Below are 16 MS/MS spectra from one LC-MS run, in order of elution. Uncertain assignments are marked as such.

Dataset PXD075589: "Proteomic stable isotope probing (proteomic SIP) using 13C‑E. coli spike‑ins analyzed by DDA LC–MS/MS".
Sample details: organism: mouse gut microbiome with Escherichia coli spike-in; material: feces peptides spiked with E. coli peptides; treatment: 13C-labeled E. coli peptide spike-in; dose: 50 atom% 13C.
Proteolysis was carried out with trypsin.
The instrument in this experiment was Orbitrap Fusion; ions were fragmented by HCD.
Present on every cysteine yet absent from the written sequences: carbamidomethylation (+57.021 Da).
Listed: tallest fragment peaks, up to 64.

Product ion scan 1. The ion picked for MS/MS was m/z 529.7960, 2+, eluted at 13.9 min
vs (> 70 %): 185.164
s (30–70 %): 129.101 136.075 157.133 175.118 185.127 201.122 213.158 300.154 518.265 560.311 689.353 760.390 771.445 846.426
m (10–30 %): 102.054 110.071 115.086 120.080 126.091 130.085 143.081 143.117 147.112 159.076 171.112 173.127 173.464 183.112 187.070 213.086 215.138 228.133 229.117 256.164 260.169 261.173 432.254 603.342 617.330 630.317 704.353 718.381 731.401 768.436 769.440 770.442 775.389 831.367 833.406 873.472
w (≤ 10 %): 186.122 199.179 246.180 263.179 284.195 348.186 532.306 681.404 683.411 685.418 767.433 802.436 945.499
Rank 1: LVAASNIQDK
Conf.: 99%
Elemental formula: C45H79N13O16
Annotated peaks: 147.11 = y1+; 704.35 = y6+; 775.39 = y7+; 846.43 = y8+; 945.50 = y9+; 213.16 = b2+; 284.20 = b3+; 129.10 = y1-H2O+; 130.09 = y1-NH3+; 185.16 = a2+

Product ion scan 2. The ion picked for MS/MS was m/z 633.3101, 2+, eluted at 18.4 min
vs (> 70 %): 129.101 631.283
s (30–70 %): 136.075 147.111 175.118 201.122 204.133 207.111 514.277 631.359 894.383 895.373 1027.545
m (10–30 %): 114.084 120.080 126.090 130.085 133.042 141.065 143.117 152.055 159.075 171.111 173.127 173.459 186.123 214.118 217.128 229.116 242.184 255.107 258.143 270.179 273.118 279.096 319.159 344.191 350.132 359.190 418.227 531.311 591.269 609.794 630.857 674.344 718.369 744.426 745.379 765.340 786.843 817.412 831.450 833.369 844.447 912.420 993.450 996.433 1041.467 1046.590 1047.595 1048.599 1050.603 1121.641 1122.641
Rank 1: GVIYGEATNDAR
Conf.: 90%
Elemental formula: C53H84N16O20
Annotated peaks: 175.12 = y1+; 833.37 = y8+; 996.43 = y9+; 270.18 = b3+; 129.10 = a2+; 242.18 = a3+; 136.08 = immonium Y

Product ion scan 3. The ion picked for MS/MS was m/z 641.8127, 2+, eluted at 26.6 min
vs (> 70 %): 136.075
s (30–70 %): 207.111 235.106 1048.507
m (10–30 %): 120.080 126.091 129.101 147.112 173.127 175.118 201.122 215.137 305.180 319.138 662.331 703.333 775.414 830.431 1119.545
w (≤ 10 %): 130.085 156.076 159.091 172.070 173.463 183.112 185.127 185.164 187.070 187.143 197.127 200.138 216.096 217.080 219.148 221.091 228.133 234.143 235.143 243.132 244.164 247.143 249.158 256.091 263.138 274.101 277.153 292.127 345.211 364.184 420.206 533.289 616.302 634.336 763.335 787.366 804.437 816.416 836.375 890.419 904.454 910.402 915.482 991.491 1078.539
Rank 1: YAGSEVELEGTK
Conf.: 99%
Elemental formula: C55H87N13O22
Annotated peaks: 147.11 = y1+; 305.18 = y3+; 775.41 = y7+; 904.45 = y8+; 991.49 = y9+; 1048.51 = y10+; 1119.55 = y11+; 235.11 = b2+; 292.13 = b3+; 129.10 = y1-H2O+; 130.09 = y1-NH3+; 207.11 = a2+; 187.07 = EG internal; 215.14 = EL-CO internal; 216.10 = AGS internal; 217.08 = SE internal; 243.13 = EL internal; 256.09 = GSE-H2O internal; 274.10 = GSE internal; 136.08 = immonium Y

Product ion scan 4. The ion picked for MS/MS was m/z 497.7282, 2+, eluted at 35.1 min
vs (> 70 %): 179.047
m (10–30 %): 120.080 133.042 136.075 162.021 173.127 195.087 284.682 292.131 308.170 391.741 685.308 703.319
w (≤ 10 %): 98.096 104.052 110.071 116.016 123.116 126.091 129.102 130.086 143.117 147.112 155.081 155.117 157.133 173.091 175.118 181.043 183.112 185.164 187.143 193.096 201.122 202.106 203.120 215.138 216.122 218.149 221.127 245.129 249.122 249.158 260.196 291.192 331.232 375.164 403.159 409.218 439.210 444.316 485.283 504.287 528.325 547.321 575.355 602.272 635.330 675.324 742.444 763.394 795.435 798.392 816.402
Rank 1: GHLMYTLC
Conf.: 99%
Elemental formula: C43H67N11O12S2
Annotated peaks: 179.05 = y1+; 292.13 = y2+; 195.09 = b2+; 308.17 = b3+; 439.21 = b4+; 602.27 = b5+; 703.32 = b6+; 816.40 = b7+; 375.16 = y3-H2O+; 685.31 = b6-H2O+; 798.39 = b7-H2O+; 675.32 = a6+; 187.14 = TL-CO internal; 215.14 = TL internal; 245.13 = LM internal; 104.05 = immonium M; 110.07 = immonium H; 133.04 = immonium C(cam); 136.08 = immonium Y

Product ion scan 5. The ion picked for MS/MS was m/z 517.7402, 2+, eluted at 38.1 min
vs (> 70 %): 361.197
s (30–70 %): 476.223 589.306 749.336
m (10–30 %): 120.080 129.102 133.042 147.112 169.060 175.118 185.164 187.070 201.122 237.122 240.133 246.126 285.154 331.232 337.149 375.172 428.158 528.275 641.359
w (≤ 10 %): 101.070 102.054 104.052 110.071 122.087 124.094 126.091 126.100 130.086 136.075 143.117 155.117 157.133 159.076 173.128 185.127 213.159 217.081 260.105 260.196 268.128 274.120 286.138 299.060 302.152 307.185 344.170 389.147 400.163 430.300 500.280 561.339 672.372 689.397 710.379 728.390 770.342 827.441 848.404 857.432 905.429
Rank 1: EGVCIDWR
Conf.: 99%
Elemental formula: C44H67N13O14S
Annotated peaks: 175.12 = y1+; 361.20 = y2+; 476.22 = y3+; 589.31 = y4+; 749.34 = y5+; 375.17 = y5++; 848.40 = y6+; 905.43 = y7+; 187.07 = b2+; 286.14 = b3+; 344.17 = y2-NH3+; 169.06 = b2-H2O+; 268.13 = b3-H2O+; 428.16 = b4-H2O+; 102.05 = a1+; 159.08 = a2+; 246.13 = CI-CO internal; 260.11 = VC internal; 274.12 = CI internal; 389.15 = CID internal; 133.04 = immonium C(cam)

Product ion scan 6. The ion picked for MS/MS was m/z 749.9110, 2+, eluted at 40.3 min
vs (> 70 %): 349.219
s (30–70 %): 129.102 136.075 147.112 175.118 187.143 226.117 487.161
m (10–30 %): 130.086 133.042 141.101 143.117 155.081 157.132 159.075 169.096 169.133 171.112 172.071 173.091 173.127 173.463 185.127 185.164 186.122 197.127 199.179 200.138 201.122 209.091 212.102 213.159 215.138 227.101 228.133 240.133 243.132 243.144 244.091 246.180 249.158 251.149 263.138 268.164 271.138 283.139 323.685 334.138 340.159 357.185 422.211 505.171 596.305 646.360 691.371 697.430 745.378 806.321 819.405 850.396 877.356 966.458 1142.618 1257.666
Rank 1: NKNPLIILESDDK
Conf.: 90%
Elemental formula: C65H111N17O23
Annotated peaks: 147.11 = y1+; 819.41 = y7+; 1142.62 = y10+; 243.14 = b2+; 357.19 = b3+; 129.10 = y1-H2O+; 130.09 = y1-NH3+; 226.12 = b2-NH3+; 340.16 = b3-NH3+

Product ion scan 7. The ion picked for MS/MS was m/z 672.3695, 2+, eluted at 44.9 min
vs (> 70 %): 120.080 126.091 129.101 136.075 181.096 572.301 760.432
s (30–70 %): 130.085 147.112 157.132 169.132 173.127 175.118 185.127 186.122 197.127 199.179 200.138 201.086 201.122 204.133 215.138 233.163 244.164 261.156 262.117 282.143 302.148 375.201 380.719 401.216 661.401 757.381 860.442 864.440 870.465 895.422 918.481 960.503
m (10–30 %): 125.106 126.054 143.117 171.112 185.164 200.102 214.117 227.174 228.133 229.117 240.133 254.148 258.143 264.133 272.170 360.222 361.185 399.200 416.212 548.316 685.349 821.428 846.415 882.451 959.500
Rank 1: IFNVLGQPVDNK
Conf.: 98%
Elemental formula: C61H98N16O18
Annotated peaks: 147.11 = y1+; 572.30 = y5+; 757.38 = y7+; 870.47 = y8+; 261.16 = b2+; 375.20 = b3+; 129.10 = y1-H2O+; 130.09 = y1-NH3+; 233.16 = a2+; 361.19 = FNV internal; 120.08 = immonium F

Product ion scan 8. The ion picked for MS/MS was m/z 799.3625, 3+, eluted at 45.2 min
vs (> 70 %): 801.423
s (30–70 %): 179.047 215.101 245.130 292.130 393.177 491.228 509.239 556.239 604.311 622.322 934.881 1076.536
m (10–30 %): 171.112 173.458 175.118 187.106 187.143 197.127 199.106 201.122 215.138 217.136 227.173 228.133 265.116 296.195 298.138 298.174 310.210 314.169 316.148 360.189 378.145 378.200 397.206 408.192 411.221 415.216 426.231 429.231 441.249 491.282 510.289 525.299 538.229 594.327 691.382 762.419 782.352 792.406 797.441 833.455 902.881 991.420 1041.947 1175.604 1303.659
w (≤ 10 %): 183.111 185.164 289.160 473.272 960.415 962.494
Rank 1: VDVTLPSSYHGAVCGLCGNM[Oxidation]DK
Conf.: 60%
Annotated peaks: 934.88 = y17++; 991.42 = y18++; 1041.95 = y19++; 215.10 = b2+; 314.17 = b3+; 415.22 = b4+; 902.88 = y17-CH4SO++; 397.21 = b4-H2O+; 510.29 = b5-H2O+; 187.11 = a2+

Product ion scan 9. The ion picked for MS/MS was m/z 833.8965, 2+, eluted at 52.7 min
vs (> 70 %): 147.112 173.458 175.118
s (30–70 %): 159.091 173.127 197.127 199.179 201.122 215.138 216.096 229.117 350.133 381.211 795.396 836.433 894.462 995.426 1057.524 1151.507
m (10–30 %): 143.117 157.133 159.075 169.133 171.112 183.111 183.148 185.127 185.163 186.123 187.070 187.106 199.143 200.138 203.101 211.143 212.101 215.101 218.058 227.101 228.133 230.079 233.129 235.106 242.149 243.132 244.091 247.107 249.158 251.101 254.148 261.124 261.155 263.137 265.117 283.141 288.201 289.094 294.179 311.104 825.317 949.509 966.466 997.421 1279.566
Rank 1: GEYM[Oxidation]LYVGNSGVSFK
Conf.: 99%
Elemental formula: C75H111N17O24S
Annotated peaks: 147.11 = y1+; 294.18 = y2+; 381.21 = y3+; 795.40 = y8+; 894.46 = y9+; 1057.52 = y10+; 187.07 = b2+; 350.13 = b3+; 159.08 = a2+

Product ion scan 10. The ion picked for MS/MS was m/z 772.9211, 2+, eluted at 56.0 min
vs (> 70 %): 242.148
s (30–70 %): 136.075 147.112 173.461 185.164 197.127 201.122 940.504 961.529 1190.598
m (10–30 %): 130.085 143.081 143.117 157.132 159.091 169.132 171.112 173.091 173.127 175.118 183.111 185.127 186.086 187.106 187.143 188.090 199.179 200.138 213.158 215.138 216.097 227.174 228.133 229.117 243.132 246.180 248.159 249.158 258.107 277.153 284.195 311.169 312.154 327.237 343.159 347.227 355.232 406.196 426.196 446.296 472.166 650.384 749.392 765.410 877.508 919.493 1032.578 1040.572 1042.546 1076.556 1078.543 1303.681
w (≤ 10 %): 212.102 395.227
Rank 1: AAVINDPVDGFVTVK
Conf.: 99%
Elemental formula: C70H113N17O22
Annotated peaks: 147.11 = y1+; 246.18 = y2+; 347.23 = y3+; 446.30 = y4+; 650.38 = y6+; 765.41 = y7+; 961.53 = y9+; 1076.56 = y10+; 1190.60 = y11+; 1303.68 = y12+; 143.08 = b2+; 242.15 = b3+; 355.23 = b4+; 130.09 = y1-NH3+; 327.24 = a4+; 284.20 = AVI internal; 312.15 = DPV internal; 343.16 = IND internal; 426.20 = NDPV internal

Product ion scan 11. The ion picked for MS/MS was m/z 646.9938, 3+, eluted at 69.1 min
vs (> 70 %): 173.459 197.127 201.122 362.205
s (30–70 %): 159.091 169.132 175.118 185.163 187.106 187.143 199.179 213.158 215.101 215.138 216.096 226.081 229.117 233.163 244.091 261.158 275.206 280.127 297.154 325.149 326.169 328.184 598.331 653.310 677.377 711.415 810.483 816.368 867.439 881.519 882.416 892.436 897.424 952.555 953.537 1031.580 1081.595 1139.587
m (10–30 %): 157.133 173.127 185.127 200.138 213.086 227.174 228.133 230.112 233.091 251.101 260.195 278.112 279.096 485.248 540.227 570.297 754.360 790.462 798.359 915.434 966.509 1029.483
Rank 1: ENVENTLGEYLSSLDKK
Conf.: 90%
Elemental formula: C83H135N21O32
Annotated peaks: 275.21 = y2+; 677.38 = y6+; 790.46 = y7+; 1139.59 = y10+; 570.30 = y10++; 244.09 = b2+; 187.11 = y3-NH3++; 226.08 = b2-H2O+; 325.15 = b3-H2O+; 216.10 = a2+

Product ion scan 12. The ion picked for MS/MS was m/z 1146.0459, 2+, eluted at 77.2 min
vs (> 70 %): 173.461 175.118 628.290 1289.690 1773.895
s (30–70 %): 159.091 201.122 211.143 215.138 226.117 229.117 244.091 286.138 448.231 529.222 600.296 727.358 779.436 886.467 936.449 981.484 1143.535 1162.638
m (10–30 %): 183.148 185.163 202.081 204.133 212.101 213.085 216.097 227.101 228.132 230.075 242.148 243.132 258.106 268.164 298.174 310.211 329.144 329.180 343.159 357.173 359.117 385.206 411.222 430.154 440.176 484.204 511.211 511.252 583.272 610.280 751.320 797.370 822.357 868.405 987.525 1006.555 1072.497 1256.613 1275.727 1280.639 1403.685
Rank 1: NSTDLEDIFIAHIAGMDAMAR
Conf.: 90%
Elemental formula: C97H155N27O33S2
Annotated peaks: 175.12 = y1+; 448.23 = y4+; 751.32 = y7+; 822.36 = y8+; 1072.50 = y10+; 1143.54 = y11+; 1256.61 = y12+; 1403.69 = y13+; 202.08 = b2+

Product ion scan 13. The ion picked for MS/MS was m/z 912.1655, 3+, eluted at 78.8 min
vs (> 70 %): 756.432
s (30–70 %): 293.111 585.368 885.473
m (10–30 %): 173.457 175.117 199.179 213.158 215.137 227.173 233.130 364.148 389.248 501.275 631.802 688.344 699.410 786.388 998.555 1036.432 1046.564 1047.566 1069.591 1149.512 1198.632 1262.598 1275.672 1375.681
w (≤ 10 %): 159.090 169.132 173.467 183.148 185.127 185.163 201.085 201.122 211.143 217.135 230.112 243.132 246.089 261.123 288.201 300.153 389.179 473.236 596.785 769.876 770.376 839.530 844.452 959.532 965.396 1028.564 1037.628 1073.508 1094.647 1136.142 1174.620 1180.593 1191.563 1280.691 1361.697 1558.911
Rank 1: IVTEGVTSLFPTTITQSEEVLTAAVK
Conf.: 60%
Annotated peaks: 959.53 = y9+; 1046.56 = y10+; 1174.62 = y11+; 1275.67 = y12+; 844.45 = y16++; 213.16 = b2+; 1047.57 = b10+; 185.16 = a2+

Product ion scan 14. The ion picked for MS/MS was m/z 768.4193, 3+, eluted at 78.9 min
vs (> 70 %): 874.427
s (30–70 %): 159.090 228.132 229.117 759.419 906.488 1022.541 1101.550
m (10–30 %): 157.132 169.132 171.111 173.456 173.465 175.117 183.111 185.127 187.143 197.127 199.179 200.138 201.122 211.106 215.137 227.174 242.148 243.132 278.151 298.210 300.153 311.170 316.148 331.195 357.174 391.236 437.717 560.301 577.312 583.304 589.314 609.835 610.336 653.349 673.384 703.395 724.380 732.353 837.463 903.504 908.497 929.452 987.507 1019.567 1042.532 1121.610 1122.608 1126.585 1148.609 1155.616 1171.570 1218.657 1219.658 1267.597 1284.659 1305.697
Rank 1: AIGLESDKDIIEIFGLAEEIK
Conf.: 99%
Elemental formula: C104H171N23O35
Annotated peaks: 589.31 = y5+; 759.42 = y7+; 906.49 = y8+; 1019.57 = y9+; 1148.61 = y10+; 185.13 = b2+; 242.15 = b3+; 929.45 = b9+; 1042.53 = b10+; 1155.62 = b11+; 1284.66 = b12+; 1022.54 = y18-H2O++; 157.13 = a2+; 300.15 = GLE internal

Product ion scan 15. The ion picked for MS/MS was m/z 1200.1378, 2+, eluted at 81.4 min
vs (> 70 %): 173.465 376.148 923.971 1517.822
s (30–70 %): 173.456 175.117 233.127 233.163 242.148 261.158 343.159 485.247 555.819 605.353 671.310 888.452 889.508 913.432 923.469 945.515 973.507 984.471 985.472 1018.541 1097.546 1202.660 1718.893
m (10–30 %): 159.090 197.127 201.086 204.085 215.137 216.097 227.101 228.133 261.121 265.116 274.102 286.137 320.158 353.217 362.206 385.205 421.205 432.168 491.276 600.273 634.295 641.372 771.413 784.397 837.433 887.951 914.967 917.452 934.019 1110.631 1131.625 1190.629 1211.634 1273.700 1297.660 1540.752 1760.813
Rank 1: LFTYGVSNPFAAIENLTATTLR
Conf.: 90%
Elemental formula: C110H171N27O33
Annotated peaks: 175.12 = y1+; 889.51 = y8+; 1018.54 = y9+; 1131.63 = y10+; 1202.66 = y11+; 1273.70 = y12+; 1517.82 = y14+; 1718.89 = y16+; 261.16 = b2+; 362.21 = b3+; 233.16 = a2+; 320.16 = YGV internal; 385.21 = AAIE internal; 421.21 = TYGV internal

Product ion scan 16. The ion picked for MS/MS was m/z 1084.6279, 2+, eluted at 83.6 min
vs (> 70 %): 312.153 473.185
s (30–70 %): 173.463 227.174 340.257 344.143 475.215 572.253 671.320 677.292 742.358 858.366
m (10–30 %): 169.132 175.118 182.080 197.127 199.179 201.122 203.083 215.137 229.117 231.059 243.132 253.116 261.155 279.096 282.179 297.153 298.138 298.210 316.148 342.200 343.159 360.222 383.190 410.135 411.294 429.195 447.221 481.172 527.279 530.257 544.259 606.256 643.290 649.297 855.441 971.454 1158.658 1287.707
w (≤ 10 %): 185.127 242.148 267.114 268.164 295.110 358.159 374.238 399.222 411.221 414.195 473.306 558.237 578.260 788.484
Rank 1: LLIIAEDIEGEALTTLVINK
Conf.: 90%
Elemental formula: C98H170N22O32
Annotated peaks: 261.16 = y2+; 374.24 = y3+; 473.31 = y4+; 788.48 = y7+; 1158.66 = y11+; 1287.71 = y12+; 227.17 = b2+; 340.26 = b3+; 199.18 = a2+